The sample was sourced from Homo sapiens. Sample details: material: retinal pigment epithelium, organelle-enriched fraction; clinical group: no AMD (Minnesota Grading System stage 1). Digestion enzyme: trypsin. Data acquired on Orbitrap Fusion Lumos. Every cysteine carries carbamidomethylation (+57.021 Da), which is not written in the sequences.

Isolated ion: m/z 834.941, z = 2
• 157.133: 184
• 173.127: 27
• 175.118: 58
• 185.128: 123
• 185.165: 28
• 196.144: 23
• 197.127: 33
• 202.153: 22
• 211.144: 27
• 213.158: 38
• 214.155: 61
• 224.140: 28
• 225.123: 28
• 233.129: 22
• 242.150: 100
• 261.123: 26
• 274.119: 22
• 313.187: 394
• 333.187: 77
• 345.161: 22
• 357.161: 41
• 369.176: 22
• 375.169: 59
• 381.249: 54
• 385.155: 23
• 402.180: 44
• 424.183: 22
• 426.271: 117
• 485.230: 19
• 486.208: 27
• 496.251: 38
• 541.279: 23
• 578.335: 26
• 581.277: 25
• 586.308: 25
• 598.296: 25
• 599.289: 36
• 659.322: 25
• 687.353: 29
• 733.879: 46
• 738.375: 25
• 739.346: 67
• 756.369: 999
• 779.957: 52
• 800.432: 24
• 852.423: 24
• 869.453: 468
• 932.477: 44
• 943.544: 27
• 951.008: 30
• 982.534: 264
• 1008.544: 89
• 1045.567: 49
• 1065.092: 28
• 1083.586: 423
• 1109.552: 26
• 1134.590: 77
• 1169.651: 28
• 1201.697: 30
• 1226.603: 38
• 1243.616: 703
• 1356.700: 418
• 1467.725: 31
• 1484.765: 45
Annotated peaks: 175.118 is y1 +R | 333.187 is y3 +SA | 496.251 is y4 +Y | 659.322 is y5 +Y | 756.369 is y6 +P | 869.453 is y7 +L | 982.534 is y8 +L | 1083.586 is y9 +T | 1243.616 is y10 +C | 1356.700 is y11 +L | 1484.765 is y12 +Q | 185.128 is b2 +AL | 313.187 is b3 +Q | 426.271 is b4 +L | 586.308 is b5 +C | 687.353 is b6 +T | 800.432 is b7 +L | 739.346 is y6-NH3 | 852.423 is y7-NH3 | 1226.603 is y10-NH3 | 1467.725 is y12-NH3 | 733.879 is y12-H2O++ | 157.133 is a2 | 211.144 is LP internal | 214.155 is LQ-CO internal | 233.129 is PY-CO internal | 242.150 is LQ internal | 261.123 is PY internal | 357.161 is LCT-H2O internal | 375.169 is LCT internal | 402.180 is QLC internal
Hits:
#1 ALQLCTLLPYYSAR | 0.99
Monoisotopic mass: 1667.8705 Da; Share of listed intensity explained: 82%; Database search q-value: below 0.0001; From protein: Diacylglycerol kinase epsilon (DGKE, P52429); Location: 260-273; Organism: Homo sapiens; Observed mass: 1667.867 Da